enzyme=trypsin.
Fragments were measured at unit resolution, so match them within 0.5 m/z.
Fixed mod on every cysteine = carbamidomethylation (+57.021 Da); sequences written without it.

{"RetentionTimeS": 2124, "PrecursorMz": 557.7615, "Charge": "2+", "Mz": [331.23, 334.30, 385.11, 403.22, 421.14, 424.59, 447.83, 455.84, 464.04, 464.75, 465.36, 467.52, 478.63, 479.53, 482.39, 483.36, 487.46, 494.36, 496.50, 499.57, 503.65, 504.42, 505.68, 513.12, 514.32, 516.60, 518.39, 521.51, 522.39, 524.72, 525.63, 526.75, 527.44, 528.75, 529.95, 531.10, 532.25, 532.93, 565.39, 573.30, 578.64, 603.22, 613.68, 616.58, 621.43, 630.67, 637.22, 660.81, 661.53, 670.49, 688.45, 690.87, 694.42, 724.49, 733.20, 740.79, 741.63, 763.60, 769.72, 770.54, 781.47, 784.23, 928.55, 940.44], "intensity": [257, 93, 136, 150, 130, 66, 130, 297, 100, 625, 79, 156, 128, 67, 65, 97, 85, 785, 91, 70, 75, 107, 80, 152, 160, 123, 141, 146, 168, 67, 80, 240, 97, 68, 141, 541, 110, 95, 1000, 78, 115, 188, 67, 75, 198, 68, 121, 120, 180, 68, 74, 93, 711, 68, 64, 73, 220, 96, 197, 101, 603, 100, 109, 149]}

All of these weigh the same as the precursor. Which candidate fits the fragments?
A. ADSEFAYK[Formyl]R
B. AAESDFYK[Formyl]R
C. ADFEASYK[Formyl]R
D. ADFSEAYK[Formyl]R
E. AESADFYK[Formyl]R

ADFSEAYK[Formyl]R, candidate D. b and y ions matched in the spectrum: 11 for A, 6 for B, 10 for C, 13 for D and 6 for E.

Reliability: 90%
Interpreted peaks: 331.23 is y2, 494.36 is y3, 565.39 is y4, 694.42 is y5, 781.47 is y6, 928.55 is y7, 464.75 is y7^2, 334.30 is b3, 421.14 is b4, 621.43 is b6, 940.44 is b8, 403.22 is b4-H2O, 603.22 is b6-H2O